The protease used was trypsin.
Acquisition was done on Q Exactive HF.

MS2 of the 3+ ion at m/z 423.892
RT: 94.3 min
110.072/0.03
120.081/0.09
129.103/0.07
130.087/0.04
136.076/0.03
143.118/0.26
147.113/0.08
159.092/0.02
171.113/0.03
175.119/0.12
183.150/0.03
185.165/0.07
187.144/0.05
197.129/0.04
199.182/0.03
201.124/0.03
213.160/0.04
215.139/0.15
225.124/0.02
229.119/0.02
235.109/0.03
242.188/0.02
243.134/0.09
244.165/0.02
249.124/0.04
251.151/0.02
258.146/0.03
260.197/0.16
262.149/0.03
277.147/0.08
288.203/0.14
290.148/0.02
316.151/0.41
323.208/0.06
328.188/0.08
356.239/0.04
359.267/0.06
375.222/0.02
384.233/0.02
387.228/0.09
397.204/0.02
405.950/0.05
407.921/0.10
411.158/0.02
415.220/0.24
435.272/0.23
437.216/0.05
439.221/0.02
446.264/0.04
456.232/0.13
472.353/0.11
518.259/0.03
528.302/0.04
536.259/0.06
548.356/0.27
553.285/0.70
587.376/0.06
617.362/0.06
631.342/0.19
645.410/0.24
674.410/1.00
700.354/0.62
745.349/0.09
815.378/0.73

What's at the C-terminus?
R (arginine).

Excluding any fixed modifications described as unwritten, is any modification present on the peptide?
No.

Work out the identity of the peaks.
175.119 -> y1 +R, 262.149 -> y2 +S, 456.232 -> y4 +GH, 553.285 -> y5 +P, 277.147 -> y5^2+, 700.354 -> y6 +F, 815.378 -> y7 +D, 243.134 -> b2 +IE, 536.259 -> y5-NH3, 225.124 -> b2-H2O, 215.139 -> a2, 328.188 -> int. LVD, 110.072 -> immonium H, 120.081 -> immonium F

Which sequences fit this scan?
#1 IELVDFPGHSR, probability 99%

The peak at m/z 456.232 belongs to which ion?
The peak at m/z 456.232 is the ion y4, which here means the last 4 residues (GHSR), charge 1+.